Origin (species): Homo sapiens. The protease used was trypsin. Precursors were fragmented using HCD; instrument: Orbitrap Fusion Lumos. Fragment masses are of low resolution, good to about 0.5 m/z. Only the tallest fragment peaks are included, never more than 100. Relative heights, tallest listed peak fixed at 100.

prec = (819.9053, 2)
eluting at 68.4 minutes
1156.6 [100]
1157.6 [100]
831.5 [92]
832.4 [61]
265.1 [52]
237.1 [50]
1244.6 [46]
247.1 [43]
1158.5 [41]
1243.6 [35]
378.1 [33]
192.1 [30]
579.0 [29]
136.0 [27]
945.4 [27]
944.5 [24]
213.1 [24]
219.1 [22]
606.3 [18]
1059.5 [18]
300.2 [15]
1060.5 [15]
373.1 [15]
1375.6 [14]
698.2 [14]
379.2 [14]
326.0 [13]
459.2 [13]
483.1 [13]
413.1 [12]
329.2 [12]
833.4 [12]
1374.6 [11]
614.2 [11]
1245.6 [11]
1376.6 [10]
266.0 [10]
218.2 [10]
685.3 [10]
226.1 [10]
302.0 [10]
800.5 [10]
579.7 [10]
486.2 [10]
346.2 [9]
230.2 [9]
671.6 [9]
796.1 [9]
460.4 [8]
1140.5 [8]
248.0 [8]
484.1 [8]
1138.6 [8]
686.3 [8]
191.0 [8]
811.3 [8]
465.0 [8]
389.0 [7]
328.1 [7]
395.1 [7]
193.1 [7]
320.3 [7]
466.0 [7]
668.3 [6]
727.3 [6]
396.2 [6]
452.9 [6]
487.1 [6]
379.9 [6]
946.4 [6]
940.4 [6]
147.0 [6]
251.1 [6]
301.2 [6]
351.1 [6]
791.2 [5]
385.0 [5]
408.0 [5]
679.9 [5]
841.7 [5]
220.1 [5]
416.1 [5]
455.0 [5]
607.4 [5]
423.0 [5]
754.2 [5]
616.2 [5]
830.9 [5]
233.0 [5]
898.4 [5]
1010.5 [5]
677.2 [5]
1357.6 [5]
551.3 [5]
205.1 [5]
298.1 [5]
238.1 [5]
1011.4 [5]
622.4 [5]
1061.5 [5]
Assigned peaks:
* 147.0 = y1
* 218.2 = y2
* 346.2 = y3
* 459.2 = y4
* 606.3 = y5
* 831.5 = y7
* 944.5 = y8
* 1059.5 = y9
* 1156.6 = y10
* 579.0 = y10^2+
* 1243.6 = y11
* 622.4 = y11^2+
* 1374.6 = y12
* 265.1 = b2
* 483.1 = b4
* 328.1 = y3-H2O
* 329.2 = y3-NH3
* 1138.6 = y10-H2O
* 1357.6 = y12-NH3
* 247.1 = b2-H2O
* 378.1 = b3-H2O
* 677.2 = b6-H2O
* 237.1 = a2
* 607.4 = y5 isotope
* 832.4 = y7 isotope
* 1060.5 = y9 isotope
Best match: YTMSPDLPQFLQAK
Assignment confidence: highly likely
Alternatives: -
Modified residues: none | Elemental formula: C75H115N17O22S | Monoisotopic mass: 1637.8123 Da | Bonds covered: 11 of 13 | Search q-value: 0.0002 | Protein: Nebulin (NEB, P20929) | Organism: Homo sapiens | Residues the ladder does not order: Y1-T2, P8-Q9